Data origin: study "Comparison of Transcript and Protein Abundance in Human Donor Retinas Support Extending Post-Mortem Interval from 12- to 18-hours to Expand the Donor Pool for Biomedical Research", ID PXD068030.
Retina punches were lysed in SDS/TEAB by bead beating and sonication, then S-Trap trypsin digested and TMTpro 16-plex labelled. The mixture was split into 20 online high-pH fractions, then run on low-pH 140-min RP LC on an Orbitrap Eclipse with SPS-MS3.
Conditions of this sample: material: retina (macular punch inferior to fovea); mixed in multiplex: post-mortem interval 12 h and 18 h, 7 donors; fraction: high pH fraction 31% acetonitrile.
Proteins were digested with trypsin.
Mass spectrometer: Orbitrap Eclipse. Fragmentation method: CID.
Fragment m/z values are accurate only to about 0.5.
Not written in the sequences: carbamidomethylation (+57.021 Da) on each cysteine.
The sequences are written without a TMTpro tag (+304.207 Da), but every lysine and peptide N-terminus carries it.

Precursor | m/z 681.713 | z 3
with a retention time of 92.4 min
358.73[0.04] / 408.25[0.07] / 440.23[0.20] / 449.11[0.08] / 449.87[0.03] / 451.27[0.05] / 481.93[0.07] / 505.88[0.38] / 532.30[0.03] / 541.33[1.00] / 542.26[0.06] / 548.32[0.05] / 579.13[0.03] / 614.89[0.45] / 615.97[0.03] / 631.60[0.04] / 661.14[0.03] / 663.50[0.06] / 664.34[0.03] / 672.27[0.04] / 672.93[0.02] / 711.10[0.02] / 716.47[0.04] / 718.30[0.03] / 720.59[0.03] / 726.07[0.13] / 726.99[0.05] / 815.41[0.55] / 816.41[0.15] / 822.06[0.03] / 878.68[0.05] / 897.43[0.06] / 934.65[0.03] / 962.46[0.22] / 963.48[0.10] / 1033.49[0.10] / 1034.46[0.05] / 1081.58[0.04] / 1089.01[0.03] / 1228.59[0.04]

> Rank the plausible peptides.
* TQVTYLAFPGEMLLR, 0.99

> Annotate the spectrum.
* 541.33 = b(7)^2
* 815.41 = y(7)
* 614.89 = b(8)^2
* 505.88 = b(6)^2
* 962.46 = y(8)
* 440.23 = b(5)-H2O^2
* 816.41 = y(7)+i
* 1033.49 = y(9)
* 963.48 = y(8)+i
* 449.11 = b(5)^2
* 481.93 = y(8)^2
* 408.25 = y(7)^2
* 897.43 = b(5)
* 663.50 = b(9)^2
* 1034.46 = y(9)+i
* 1228.59 = b(8)
* 1081.58 = b(7)
* 716.47 = b(4)-H2O
* 718.30 = y(6)
* 532.30 = y(4)
* 822.06 = b(12)^2

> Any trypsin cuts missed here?
Missed cleavages: none.

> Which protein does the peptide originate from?
Neutral amino acid transporter A (SLC1A4, P43007), residues 70 to 84.